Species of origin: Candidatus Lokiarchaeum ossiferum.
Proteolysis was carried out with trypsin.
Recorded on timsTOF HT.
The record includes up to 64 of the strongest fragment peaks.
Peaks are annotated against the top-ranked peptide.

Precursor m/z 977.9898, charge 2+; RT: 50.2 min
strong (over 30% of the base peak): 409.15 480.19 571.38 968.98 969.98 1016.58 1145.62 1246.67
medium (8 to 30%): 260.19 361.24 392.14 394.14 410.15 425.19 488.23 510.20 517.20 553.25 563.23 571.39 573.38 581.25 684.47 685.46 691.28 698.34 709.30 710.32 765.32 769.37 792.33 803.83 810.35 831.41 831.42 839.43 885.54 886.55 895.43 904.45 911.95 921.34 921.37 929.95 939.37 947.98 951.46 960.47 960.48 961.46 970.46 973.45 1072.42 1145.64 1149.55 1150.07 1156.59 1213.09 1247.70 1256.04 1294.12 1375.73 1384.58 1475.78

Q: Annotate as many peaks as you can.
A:
260.19 → y2 +IK
361.24 → y3 +T
571.38 → y5 +PL
684.47 → y6 +L
885.54 → y8 +SN
1016.58 → y9 +M
1145.62 → y10 +E
1246.67 → y11 +T
1475.78 → y13 +TQ
839.43 → y15++ +MA
409.15 → b3 +NYM
480.19 → b4 +A
581.25 → b5 +T
709.30 → b6 +Q
810.35 → b7 +T
1384.58 → b12
911.95 → y16-H2O++
563.23 → b5-H2O
691.28 → b6-H2O
792.33 → b7-H2O
921.37 → b8-H2O
553.25 → a5
968.98 → parent-H2O++

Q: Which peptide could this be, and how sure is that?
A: NYMATQTEMSNLPLTIK [confident, 99%]